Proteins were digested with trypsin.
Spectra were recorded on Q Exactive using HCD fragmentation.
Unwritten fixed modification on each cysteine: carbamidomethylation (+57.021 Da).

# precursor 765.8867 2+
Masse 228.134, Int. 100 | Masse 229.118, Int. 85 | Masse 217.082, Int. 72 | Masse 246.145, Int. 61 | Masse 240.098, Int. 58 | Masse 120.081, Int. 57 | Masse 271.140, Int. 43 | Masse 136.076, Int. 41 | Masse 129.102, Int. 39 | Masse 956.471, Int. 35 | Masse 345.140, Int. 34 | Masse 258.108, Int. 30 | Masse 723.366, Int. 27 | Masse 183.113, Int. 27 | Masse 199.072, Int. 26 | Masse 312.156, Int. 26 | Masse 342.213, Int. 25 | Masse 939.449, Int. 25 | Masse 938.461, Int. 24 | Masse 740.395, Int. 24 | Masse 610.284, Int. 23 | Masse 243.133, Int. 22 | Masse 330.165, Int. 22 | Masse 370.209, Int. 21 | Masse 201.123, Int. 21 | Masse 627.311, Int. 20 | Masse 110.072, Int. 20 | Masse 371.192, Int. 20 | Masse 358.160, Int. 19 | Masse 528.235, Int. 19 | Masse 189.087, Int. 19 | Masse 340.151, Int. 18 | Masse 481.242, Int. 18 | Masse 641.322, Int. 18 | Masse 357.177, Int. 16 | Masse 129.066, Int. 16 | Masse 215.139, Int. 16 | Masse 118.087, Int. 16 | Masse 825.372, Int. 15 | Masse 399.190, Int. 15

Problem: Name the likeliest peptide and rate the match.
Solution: VGNVQELSELSEQV (confident, 99%)

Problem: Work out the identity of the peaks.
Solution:
118.087 y1
129.102 a2
183.113 int(LS-18)
189.087 int(SE-28)
199.072 int(SE-18)
201.123 int(LS)
215.139 int(EL-28)
217.082 int(SE)
228.134 y2-18
229.118 y2-17
240.098 int(QE-18)
243.133 int(EL)
246.145 y2
258.108 int(QE)
271.140 b3
312.156 int(ELS-18)
330.165 int(ELS)
342.213 a4
345.140 int(SEQ)
357.177 y3-18
358.160 y3-17
370.209 b4
371.192 int(QEL)
481.242 b5-17
610.284 b6-17
627.311 b6
723.366 b7-17
740.395 b7
938.461 b9-18
939.449 b9-17
956.471 b9